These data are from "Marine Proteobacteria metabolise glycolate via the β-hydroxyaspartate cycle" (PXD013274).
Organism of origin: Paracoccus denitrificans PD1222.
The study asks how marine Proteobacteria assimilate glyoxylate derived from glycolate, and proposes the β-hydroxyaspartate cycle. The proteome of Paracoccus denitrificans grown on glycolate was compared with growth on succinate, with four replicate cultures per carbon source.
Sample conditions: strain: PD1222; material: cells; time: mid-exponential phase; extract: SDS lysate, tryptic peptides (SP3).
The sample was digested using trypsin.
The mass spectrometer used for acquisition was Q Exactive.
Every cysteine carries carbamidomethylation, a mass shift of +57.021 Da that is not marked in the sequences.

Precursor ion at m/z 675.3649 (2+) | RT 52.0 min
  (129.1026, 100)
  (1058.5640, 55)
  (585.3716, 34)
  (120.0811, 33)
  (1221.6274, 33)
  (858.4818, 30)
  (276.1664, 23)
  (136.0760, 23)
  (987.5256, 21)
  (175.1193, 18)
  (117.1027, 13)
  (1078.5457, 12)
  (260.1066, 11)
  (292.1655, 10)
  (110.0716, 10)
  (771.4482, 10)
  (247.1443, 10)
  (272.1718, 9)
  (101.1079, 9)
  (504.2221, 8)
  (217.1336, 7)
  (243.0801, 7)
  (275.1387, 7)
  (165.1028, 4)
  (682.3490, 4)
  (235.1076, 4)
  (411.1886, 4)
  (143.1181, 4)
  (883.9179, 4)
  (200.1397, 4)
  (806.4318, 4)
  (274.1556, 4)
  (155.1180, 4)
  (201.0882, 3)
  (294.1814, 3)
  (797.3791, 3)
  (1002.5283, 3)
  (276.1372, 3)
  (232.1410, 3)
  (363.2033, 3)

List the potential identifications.
KYAESWPVITR (confidence 0.99)

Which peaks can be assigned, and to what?
a1	101.1079
imm. Y	136.0760
y1	175.1193
int(AE)	201.0882
int(YA)	235.1076
b2-H2O	274.1556
b2-NH3	275.1387
y2	276.1664
b2	292.1655
b3	363.2033
y5	585.3716
y6	771.4482
y7	858.4818
y8	987.5256
y9	1058.5640
y10	1221.6274

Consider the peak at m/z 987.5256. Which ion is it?
The ion observed at m/z 987.5256 is y8. It represents the last 8 residues (ESWPVITR), charge 1+.